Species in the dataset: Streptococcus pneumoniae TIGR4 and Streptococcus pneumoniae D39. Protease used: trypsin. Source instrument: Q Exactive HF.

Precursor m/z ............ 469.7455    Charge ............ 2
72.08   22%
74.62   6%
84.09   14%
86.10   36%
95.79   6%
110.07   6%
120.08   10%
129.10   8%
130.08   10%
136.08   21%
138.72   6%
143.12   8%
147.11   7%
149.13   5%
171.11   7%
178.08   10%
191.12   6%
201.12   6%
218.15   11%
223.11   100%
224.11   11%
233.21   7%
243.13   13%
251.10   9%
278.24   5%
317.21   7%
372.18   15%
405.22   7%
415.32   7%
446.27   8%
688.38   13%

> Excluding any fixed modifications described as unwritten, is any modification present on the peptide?
No, none to report.

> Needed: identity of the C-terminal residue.
K (lysine).

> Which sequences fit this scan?
SYIEEVAK, secure

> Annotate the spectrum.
[(72.08, "imm. V"), (86.10, "imm. L/I"), (129.10, "y1-H2O"), (130.08, "y1-NH3"), (136.08, "imm. Y"), (147.11, "y1"), (201.12, "y2-NH3"), (218.15, "y2"), (251.10, "b2"), (317.21, "y3"), (446.27, "y4"), (688.38, "y6")]

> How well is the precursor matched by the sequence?
The calculated m/z comes out at 469.7451, for an error of +0.8 ppm.

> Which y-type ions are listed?
y1, y2, y3, y4 and y6.

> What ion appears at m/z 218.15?
The annotation at m/z 218.15 is y2, which stands for the last 2 residues (AK), charge 1+.

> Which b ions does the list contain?
b2.